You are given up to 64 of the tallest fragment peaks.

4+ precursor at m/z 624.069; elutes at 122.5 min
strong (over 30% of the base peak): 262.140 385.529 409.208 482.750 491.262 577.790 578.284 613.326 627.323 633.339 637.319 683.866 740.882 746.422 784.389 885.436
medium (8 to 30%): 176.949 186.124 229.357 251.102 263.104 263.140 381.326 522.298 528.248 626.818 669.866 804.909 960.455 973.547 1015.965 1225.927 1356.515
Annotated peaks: y2 at 262.14 | y3 at 409.21 | y4 at 522.30 | y5 at 637.32 | y6 at 784.39 | y7 at 885.44 | b5++ at 263.14 | b9++ at 482.75 | b10++ at 577.79 | b10+++ at 385.53 | b11++ at 627.32 | b12++ at 683.87 | b13++ at 740.88 | b14++ at 804.91 | int FD at 263.10
Suggested sequence: VDRPGARPDW(+3.99)VINQTFDLFDK (confidence 90%)
Calculated monoisotopic mass: 2492.2448 Da
Matched intensity: 57%
Cleavages seen: 12 of 20
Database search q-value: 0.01
From protein: Large ribosomal subunit assembly factor BipA (bipA, Q1LLS3)
Protein positions: 130-150
Protein's organism: Cupriavidus metallidurans
Neutral mass: 2492.247 Da
Residues the ladder does not order: V1-G5, A6-D9, D20-K21

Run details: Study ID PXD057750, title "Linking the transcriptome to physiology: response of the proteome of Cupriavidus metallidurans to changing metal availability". The sample material stems from Cupriavidus metallidurans CH34. Ultrasonication, ultracentrifugation into soluble and membrane fractions, SP3 digestion with trypsin/Lys-C, C18 cleanup; 180 min nanoLC gradient, Orbitrap Exploris 480 with FAIMS, label-free. Sample details: medium: Tris-buffered mineral salt medium with sodium gluconate. Proteolysis: trypsin. Precursors were fragmented using HCD; instrument: Orbitrap Exploris 480.